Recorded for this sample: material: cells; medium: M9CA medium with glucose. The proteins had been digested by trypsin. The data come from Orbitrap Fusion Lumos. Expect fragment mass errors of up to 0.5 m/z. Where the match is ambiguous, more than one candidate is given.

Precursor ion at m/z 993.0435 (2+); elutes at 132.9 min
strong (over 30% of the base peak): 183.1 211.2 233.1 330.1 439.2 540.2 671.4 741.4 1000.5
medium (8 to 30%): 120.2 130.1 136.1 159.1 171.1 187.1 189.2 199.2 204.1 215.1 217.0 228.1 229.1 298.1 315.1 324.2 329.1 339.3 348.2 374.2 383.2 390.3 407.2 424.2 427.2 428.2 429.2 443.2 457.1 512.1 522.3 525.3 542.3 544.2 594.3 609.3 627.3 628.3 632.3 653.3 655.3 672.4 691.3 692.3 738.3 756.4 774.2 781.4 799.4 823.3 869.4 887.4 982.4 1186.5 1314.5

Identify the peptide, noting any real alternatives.
GGLTQGLM(ox)LLWQPLIDTL
Probability correct: 0.99
Other candidates: none

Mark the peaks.
159.1 is immonium W, 215.1 is y2-H2O, 228.1 is b3, 233.1 is y2, 329.1 is b4, 330.1 is y3-H2O, 348.2 is y3, 429.2 is a5, 439.2 is b5-H2O, 457.1 is b5, 609.3 is b7-H2O, 627.3 is b7, 653.3 is y6-H2O, 671.4 is y6, 672.4 is y6 13C, 756.4 is b8-H2O, 781.4 is y7-H2O, 799.4 is y7, 869.4 is b9-H2O, 887.4 is b9, 1000.5 is b10, 1186.5 is b11, 1314.5 is b12